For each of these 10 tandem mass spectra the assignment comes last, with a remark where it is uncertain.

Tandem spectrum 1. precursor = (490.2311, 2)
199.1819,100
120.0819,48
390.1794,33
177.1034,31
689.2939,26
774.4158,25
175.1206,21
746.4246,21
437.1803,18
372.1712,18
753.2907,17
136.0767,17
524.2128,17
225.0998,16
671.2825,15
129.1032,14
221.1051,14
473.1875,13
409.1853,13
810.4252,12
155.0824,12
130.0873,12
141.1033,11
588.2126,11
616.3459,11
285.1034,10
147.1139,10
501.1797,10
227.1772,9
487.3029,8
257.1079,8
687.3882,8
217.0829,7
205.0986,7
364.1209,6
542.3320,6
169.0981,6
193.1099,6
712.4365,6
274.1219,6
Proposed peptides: none found
Measured neutral mass: 978.448 Da

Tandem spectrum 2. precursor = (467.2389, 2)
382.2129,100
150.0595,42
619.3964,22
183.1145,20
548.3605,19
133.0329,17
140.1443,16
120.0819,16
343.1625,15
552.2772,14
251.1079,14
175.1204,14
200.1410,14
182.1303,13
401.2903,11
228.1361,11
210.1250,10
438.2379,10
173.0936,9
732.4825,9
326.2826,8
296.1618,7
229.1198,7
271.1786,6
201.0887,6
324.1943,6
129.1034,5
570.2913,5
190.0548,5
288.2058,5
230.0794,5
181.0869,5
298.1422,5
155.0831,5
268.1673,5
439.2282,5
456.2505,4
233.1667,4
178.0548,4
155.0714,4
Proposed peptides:
1. QVLDNLTM (prob. 99%)
Formula: C39H68N10O14S | Error: -0.5 ppm | Backbone bonds with an ion: 5 of 7 | Species: Homo sapiens | Measured neutral mass: 932.463 Da | Specificity: one end was not made by the enzyme
Assigned peaks: 150.0595 y1; 200.1410 a2; 210.1250 b2-H2O; 228.1361 b2; 251.1079 y2; 324.1943 b3-NH3; 343.1625 int(LDN); 438.2379 b4-H2O; 456.2505 b4; 552.2772 b5-H2O; 570.2913 b5

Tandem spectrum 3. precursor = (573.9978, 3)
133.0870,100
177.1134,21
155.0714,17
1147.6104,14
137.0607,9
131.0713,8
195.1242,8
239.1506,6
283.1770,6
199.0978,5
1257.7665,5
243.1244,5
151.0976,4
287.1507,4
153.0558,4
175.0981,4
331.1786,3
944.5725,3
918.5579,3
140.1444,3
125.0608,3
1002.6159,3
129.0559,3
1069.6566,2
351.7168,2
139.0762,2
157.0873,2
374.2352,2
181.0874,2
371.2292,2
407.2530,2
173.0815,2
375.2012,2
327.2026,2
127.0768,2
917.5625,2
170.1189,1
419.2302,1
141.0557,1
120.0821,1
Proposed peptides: no confident match
Measured neutral mass: 1718.972 Da

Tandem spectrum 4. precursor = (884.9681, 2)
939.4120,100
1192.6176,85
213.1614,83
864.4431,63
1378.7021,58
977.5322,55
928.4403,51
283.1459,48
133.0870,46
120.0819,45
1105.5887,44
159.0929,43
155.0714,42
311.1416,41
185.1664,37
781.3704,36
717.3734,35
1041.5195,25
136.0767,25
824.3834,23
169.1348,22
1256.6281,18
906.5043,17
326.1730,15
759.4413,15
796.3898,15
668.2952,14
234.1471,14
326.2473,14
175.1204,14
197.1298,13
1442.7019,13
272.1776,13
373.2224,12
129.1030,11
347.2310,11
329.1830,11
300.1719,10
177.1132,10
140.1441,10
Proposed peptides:
1. VLIWSQLFGGM[Oxidation]FPTR at M+1 (prob. 99%)
Formula: C84H126N20O20S | Backbone bonds with an ion: 8 of 14 | Species: Homo sapiens | Measured neutral mass: 1767.922 Da (M+1 peak)
Assigned peaks: 120.0819 imm. F; 159.0929 imm. W; 175.1204 y1; 185.1664 a2; 213.1614 b2; 326.2473 b3; 329.1830 int(SQL); 373.2224 y3; 717.3734 y7-CH4SO; 781.3704 y7; 864.4431 y8-CH4SO; 928.4403 y8; 977.5322 y9-CH4SO; 1041.5195 y9; 1105.5887 y10-CH4SO; 1192.6176 y11-CH4SO; 1256.6281 y11; 1378.7021 b12-NH3; 1442.7019 y12

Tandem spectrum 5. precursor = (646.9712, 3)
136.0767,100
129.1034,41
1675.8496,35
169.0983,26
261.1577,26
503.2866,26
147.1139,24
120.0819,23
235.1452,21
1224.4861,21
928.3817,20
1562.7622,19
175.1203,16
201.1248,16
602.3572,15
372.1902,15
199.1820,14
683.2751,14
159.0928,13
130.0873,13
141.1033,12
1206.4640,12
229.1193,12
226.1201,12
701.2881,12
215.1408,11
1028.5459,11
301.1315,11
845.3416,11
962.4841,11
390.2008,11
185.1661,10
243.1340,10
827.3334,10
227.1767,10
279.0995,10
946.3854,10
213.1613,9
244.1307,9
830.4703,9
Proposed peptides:
1. [Carbamidomethyl]-EADRGDSGTYDLVLENK (prob. 40%)
2. EADRGD[Carbamidomethyl]SGTYDLVLENK (prob. 10%)
3. EAD[Carbamidomethyl]RGDSGTYDLVLENK (prob. 10%)
4. E[Carbamidomethyl]ADRGDSGTYDLVLENK (prob. 5%)
These differ only in where the modification sits.
Measured neutral mass: 1937.892 Da
Assigned peaks under the best match: 129.1034 y1-H2O; 130.0873 y1-NH3; 136.0767 imm. Y; 147.1139 y1; 185.1661 int(LV-CO); 201.1248 int(DL-CO); 213.1613 int(LV); 215.1408 int(LE-CO); 229.1193 int(DL); 243.1340 int(LE); 244.1307 y2-NH3; 261.1577 y2; 279.0995 int(YD); 372.1902 y3-H2O; 390.2008 y3; 503.2866 y4; 602.3572 y5; 683.2751 b6-H2O; 701.2881 b6; 827.3334 b8-H2O; 830.4703 y7; 845.3416 b8; 928.3817 b9-H2O; 946.3854 b9; 1206.4640 b11-H2O; 1224.4861 b11

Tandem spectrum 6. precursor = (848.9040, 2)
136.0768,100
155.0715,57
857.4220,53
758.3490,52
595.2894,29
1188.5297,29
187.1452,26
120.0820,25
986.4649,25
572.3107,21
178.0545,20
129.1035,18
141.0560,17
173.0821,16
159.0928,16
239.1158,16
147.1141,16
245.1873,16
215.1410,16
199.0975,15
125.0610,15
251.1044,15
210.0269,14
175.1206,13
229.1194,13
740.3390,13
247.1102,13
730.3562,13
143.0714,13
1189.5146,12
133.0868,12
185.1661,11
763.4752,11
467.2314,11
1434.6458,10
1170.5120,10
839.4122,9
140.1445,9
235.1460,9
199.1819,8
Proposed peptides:
1. HTLDQYVESDYTLL (prob. 99%)
Formula: C76H113N17O27 | Error: -3.4 ppm | Backbone bonds with an ion: 8 of 13 | Species: Homo sapiens | Measured neutral mass: 1695.793 Da | Specificity: one end was not made by the enzyme
Assigned peaks: 136.0768 imm. Y; 187.1452 int(TL-CO); 215.1410 int(TL); 229.1194 int(LD); 239.1158 b2; 245.1873 y2; 467.2314 b4; 595.2894 b5; 730.3562 a6; 740.3390 b6-H2O; 758.3490 b6; 839.4122 b7-H2O; 857.4220 b7; 986.4649 b8; 1170.5120 b10-H2O; 1188.5297 b10; 1434.6458 b12-H2O

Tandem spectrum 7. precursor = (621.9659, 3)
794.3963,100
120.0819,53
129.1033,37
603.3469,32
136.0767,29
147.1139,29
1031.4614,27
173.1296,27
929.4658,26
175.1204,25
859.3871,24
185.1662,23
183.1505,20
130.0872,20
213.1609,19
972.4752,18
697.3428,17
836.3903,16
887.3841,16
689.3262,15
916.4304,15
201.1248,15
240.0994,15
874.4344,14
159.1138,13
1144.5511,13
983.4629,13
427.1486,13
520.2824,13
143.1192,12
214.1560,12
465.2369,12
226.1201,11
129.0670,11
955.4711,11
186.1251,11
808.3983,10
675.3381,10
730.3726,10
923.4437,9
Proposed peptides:
1. QEADLIEAAEPGGPHSSR (prob. 60%)
Measured neutral mass: 1862.876 Da
Assigned peaks: 175.1204 y1; 240.0994 b2-H2O; 427.1486 b4-NH3; 697.3428 y7; 794.3963 y8; 836.3903 b17-H2O++; 923.4437 y9

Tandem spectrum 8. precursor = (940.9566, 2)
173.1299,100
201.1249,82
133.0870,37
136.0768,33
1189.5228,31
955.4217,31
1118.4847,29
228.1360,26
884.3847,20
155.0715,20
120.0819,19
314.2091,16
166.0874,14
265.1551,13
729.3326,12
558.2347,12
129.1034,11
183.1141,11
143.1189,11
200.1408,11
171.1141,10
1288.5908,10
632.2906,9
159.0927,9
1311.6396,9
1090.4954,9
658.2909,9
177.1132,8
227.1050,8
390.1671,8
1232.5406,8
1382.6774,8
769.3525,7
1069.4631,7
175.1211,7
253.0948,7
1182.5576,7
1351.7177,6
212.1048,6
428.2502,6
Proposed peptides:
1. TVLNPEYLEHDAYAVF (prob. 90%)
Formula: C88H125N19O27 | Error: -0.3 ppm | Backbone bonds with an ion: 7 of 15 | Species: Homo sapiens | Measured neutral mass: 1879.899 Da | Specificity: one end was not made by the enzyme
Assigned peaks: 120.0819 imm. F; 136.0768 imm. Y; 143.1189 int(AV-CO); 166.0874 y1; 171.1141 int(AV); 173.1299 a2; 183.1141 b2-H2O; 200.1408 int(LN-CO); 201.1249 b2; 212.1048 int(NP); 227.1050 int(PE); 228.1360 int(LN); 253.0948 int(HD); 265.1551 y2; 314.2091 b3; 390.1671 int(PEY); 428.2502 b4; 769.3525 int(PEYLEH); 1311.6396 b11; 1382.6774 b12

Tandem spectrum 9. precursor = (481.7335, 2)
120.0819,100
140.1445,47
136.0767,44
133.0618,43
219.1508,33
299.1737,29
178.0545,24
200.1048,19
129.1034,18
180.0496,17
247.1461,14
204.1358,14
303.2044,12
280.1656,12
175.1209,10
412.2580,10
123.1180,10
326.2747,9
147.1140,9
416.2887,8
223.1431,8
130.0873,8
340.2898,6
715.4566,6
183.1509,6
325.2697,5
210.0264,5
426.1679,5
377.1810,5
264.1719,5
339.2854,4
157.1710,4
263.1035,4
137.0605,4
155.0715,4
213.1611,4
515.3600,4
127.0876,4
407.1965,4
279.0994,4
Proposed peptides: none found
Measured neutral mass: 961.452 Da

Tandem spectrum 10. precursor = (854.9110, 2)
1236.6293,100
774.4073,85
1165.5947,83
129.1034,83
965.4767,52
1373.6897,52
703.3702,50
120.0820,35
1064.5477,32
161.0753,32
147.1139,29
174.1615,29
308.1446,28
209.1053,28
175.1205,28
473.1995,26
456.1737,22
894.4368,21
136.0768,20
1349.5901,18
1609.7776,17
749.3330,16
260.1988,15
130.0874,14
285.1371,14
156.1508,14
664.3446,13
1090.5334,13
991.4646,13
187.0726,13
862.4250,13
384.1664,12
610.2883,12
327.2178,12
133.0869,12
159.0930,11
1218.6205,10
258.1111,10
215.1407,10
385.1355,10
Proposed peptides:
1. [Carbamidomethyl]-MFHATVATENEVFR (prob. 45%)
2. MFH[Carbamidomethyl]ATVATENEVFR (prob. 10%)
3. M[Carbamidomethyl]FHATVATENEVFR (prob. 10%)
These differ only in where the modification sits.
Measured neutral mass: 1707.807 Da
Assigned peaks under the best match: 120.0820 imm. F; 161.0753 a1; 175.1205 y1; 209.1053 int(HA); 285.1371 int(FH); 308.1446 a2; 473.1995 b3; 664.3446 y5; 894.4368 y7; 965.4767 y8; 1064.5477 y9; 1165.5947 y10; 1218.6205 y11-H2O; 1236.6293 y11; 1373.6897 y12

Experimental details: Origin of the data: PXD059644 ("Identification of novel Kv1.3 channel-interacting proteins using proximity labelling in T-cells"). The sample was taken from Homo sapiens. Cells labelled with 200 µM biotin for 1 h, lysed in 8 M urea; streptavidin affinity purification or bulk lysate; trypsin/LysC digestion, HLB desalting; Evosep LC (30 samples/day), Q Exactive Plus, label-free DDA. The proteins underwent trypsin digestion. Fragment peaks have been charge-reduced to 1+ wherever their charge could be determined.